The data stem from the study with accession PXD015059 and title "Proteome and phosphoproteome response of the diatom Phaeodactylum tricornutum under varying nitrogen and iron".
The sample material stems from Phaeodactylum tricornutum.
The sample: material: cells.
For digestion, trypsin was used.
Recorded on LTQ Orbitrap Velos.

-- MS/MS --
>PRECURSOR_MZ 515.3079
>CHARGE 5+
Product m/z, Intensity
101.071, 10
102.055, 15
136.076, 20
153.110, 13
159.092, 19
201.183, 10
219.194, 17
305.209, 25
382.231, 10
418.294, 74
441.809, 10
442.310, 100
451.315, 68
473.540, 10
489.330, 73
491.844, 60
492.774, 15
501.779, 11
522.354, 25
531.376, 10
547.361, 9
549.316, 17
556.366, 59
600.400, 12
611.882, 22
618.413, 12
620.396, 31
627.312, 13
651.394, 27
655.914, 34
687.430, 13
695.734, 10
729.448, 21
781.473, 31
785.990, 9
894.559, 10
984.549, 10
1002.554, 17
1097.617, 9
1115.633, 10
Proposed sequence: (+304.21)-LAPTWELFAQEVK(+304.21)K(+304.21) (firm, 99%)
Theoretical neutral mass: 2571.5193 Da | Mass error: -6.3 ppm | Explained intensity: 72% | Cleavages seen: 11 of 13 | Species: Phaeodactylum tricornutum
Fragment matches: y1 = 451.315, y2(2+) = 442.310, y3(2+) = 491.844, y4(2+) = 556.366, y5(2+) = 620.396, y6(2+) = 655.914, y7(2+) = 729.448, y8(2+) = 785.990, b1 = 418.294, b2 = 489.330, b4 = 687.430, b6 = 1002.554, b7 = 1115.633, y4-H2O(2+) = 547.361, y5-NH3(2+) = 611.882, b6-H2O = 984.549, b7-H2O = 1097.617, internal PTWEL = 627.312, Imm-Q = 101.071, Imm-E = 102.055, Imm-W = 159.092, whole tag = 305.209